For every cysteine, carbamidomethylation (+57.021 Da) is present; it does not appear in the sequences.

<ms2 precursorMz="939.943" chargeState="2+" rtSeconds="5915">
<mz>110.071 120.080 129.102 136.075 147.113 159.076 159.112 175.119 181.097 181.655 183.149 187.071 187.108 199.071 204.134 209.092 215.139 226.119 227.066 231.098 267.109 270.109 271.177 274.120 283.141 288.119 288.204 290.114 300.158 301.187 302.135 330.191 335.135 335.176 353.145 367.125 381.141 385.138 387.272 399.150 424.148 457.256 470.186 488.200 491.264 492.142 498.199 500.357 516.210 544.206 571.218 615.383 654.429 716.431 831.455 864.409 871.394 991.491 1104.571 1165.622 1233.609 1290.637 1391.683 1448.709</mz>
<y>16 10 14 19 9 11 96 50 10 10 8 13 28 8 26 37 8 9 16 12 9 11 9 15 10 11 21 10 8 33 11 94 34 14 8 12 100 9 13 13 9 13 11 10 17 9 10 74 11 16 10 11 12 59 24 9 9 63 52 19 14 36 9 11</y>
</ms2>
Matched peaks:
y1 +R	175.119
y2 +L	288.204
y3 +V	387.272
y4 +L	500.357
y5 +D	615.383
y6 +T	716.431
y7 +D	831.455
y8 +C	991.491
y9 +L	1104.571
y10 +E	1233.609
y11 +G	1290.637
y12 +T	1391.683
y13 +G	1448.709
b2 +SV	187.108
b5 +EDG	488.200
y2-17	271.177
b5-18	470.186
a2	159.112
int GT	159.076
int LC	274.120
int GEL	300.158
int CDTD	492.142
Top hit: SVEDGTGELCDTDLVLR (confidence 0.99)
Mods: only the fixed ones
Bond coverage: 14 of 16
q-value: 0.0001
Residues whose order the peaks leave open: S1-V2, E3-D4
Probably mixed in: ADTEALVNTVNCVGVMGK/2 at m/z 939.46, with y1 147.113, b2 187.071, y2 204.134, b3 288.119, y3 335.176, y5 491.264, y8 864.409

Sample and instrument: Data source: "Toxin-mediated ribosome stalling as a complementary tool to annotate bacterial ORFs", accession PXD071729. The sample under study is from Mycobacterium tuberculosis H37Rv. The protein sample was treated with trypsin for digestion. The data come from Orbitrap Eclipse.